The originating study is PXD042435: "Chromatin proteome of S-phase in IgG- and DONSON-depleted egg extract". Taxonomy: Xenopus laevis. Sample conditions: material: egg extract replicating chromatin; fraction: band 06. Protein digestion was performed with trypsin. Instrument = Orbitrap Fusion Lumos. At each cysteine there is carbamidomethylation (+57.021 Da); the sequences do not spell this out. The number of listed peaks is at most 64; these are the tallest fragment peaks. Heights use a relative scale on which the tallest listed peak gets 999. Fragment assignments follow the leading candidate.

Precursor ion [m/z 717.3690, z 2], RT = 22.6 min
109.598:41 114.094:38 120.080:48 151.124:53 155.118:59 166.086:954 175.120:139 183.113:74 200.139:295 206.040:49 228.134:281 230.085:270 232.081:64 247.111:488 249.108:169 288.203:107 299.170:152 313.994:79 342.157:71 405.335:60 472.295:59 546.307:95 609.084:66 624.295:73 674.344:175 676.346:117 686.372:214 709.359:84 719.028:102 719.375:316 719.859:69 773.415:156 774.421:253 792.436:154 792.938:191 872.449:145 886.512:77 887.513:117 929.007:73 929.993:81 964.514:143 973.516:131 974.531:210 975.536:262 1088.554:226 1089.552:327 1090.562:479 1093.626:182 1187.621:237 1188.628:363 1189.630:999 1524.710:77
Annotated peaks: y1 = 175.120, y2 = 288.203, y5 = 674.344, y6 = 773.415, y8 = 973.516, y9 = 1088.554, y10 = 1187.621, b2 = 247.111, b2-CH4SO = 183.113
Putative peptide: VM(ox)VDSLVEQEIR (confidence 99%)
Modifications: oxidation on M2
Molecular formula: C60H104N16O22S
Precursor mass error: +0.2 ppm
Explained intensity: 18%
Backbone bonds with an ion: 7 of 11
Precursor neutral mass: 1432.723 Da
Residues the ladder does not order: V1-M2, S5-L6, E8-E10